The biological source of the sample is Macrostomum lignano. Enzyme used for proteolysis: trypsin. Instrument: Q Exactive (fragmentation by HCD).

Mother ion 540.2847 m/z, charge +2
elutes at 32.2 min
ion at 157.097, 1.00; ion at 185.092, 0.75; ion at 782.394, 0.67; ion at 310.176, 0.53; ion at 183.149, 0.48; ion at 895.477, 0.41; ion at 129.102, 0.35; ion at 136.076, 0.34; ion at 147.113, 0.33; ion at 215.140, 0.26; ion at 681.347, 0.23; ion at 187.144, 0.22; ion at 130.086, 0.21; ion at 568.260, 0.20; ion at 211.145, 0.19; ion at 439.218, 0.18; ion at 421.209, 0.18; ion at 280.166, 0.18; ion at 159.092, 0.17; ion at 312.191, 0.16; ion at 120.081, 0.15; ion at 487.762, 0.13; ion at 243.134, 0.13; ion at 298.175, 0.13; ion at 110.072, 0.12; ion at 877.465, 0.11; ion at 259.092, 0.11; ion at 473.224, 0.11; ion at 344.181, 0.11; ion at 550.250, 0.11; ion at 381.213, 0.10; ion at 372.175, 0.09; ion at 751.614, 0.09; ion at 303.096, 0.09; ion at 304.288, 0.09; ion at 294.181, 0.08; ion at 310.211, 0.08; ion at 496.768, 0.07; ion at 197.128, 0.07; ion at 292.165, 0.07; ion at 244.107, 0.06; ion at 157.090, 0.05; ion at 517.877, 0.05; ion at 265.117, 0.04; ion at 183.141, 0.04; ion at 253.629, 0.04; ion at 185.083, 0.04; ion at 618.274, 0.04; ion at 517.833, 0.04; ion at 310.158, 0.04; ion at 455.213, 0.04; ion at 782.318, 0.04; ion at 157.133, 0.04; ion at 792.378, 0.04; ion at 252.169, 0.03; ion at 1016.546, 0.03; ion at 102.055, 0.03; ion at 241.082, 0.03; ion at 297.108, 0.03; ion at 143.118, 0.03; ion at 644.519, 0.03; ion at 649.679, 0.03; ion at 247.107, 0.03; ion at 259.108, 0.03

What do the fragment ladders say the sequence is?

Charge 2+ and m/z 540.2847 put the neutral mass of the precursor at 1078.555 Da.

The y ladder begins at 19.018 (water plus a proton) and is read from the C-terminus:
y1 147.113: +128.095 = K
y2 310.176: +163.063 = Y
y3 439.218: +129.042 = E
y4 568.260: +129.042 = E
y5 681.347: +113.087 = L/I
y6 782.394: +101.047 = T
y7 895.477: +113.083 = L/I
End of the y ladder to MH+: 184.09 = perhaps P + S (order unknown)

b-ion ladder, read starting at the N-terminus, from a single proton (1.007):
b2 185.092: +184.085 = perhaps P + S (order unknown)
b3 298.175: +113.083 = L/I

Together the steps give (184.085 Da)LTLEEYK, with each open stretch written as its mass. Leu and Ile weigh the same, so both are written L.

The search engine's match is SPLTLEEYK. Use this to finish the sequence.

- SP: calculated 184.085, observed 184.085
Peptide mass: 1078.555 Da (calculated).

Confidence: near certain
Peak labels:
  147.113 y1
  310.176 y2
  439.218 y3
  568.260 y4
  681.347 y5
  782.394 y6
  895.477 y7
  496.768 y8(2+)
  185.092 b2
  298.175 b3
  129.102 y1-18
  130.086 y1-17
  292.165 y2-18
  421.209 y3-18
  550.250 y4-18
  877.465 y7-18
  487.762 y8-18(2+)
  280.166 b3-18
  381.213 b4-18
  157.097 a2
  183.149 int. PL-28
  187.144 int. LT-28
  197.128 int. LT-18
  211.145 int. PL
  215.140 int. LT
  241.082 int. EE-18
  243.134 int. LE
  259.092 int. EE
  294.181 int. PLT-18
  312.191 int. PLT
  344.181 int. TLE
  372.175 int. LEE
  473.224 int. TLEE
  102.055 imm(E)
  136.076 imm(Y)